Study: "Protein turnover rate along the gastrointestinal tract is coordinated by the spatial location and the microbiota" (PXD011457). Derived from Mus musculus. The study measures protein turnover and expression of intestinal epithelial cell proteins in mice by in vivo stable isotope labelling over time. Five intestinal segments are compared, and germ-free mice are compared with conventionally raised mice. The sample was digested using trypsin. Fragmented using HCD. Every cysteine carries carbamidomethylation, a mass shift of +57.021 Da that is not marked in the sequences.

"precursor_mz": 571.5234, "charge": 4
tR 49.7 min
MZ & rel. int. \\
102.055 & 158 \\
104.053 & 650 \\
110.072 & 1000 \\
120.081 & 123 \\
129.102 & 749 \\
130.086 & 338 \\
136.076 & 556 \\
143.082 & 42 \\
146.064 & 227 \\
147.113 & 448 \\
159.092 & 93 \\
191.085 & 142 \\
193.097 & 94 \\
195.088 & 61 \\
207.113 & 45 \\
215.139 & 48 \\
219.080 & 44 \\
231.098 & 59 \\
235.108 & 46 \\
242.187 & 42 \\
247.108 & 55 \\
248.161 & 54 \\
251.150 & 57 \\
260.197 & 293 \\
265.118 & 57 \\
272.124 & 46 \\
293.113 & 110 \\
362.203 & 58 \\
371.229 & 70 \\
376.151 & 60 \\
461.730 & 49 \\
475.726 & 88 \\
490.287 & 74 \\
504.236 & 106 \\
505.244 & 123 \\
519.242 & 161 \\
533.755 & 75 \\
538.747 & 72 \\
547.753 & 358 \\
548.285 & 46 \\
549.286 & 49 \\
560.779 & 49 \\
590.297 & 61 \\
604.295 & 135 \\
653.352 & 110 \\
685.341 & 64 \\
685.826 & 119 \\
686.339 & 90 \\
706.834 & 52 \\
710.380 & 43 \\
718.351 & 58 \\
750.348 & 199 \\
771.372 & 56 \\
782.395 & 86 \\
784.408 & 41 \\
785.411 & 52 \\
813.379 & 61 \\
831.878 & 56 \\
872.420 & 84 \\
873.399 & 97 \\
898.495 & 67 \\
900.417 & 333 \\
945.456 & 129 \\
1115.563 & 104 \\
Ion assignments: 102.055 -> E immonium | 104.053 -> M immonium | 110.072 -> H immonium | 129.102 -> y1-H2O | 130.086 -> y1-NH3 | 136.076 -> Y immonium | 147.113 -> y1 | 191.085 -> a2 | 195.088 -> internal-HG | 219.080 -> b2 | 231.098 -> internal-TE | 242.187 -> y2-H2O | 247.108 -> internal-YT-H2O | 260.197 -> y2 | 265.118 -> internal-YT | 293.113 -> internal-YE | 371.229 -> y3-H2O | 490.287 -> y4 | 653.352 -> y5 | 782.395 -> y6 | 945.456 -> y7 | 1115.563 -> y9
Sequence: MSGNGRELGEHGLYEYTELK (90%)
Precursor error: +0.3 ppm
Intensity explained: 58%
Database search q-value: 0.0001
Further peaks fit a co-eluting peptide: KYAAELHLVHWNTK, charge 3, m/z 570.64; its peaks: 248.161 -> y2 | 362.203 -> y3 | 548.285 -> y4 | 685.341 -> y5 | 784.408 -> y6